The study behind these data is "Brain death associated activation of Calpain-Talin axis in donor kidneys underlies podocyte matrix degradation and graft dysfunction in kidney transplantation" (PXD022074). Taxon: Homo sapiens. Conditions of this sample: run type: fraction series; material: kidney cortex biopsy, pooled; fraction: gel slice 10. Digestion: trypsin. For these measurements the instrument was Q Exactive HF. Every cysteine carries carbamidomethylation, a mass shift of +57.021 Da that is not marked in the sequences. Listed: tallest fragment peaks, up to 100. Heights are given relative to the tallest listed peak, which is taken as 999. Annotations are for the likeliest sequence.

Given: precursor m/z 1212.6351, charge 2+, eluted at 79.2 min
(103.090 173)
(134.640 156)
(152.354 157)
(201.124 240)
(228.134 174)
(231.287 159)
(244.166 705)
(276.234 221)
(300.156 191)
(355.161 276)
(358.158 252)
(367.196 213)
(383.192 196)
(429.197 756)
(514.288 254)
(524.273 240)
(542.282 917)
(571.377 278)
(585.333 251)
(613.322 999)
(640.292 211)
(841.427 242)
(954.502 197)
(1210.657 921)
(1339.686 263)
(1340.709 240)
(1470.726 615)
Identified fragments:
244.166	y2 +PK
571.377	y5 +LTL
1210.657	y11
1339.686	y12 +E
1470.726	y13 +M
358.158	b3 +N(+0.98)LE
429.197	b4 +A
542.282	b5 +L
613.322	b6 +A
841.427	b8 +LD
954.502	b9 +L
524.273	b5-H2O
201.124	a2
300.156	internal ALD
355.161	internal PEQ
640.292	internal PEQAVD
Ranking:
  N(+0.98)LEALALDLMEPEQAVDLTLPK - 80%
  none of these - 20%
Measured neutral mass: 2423.256 Da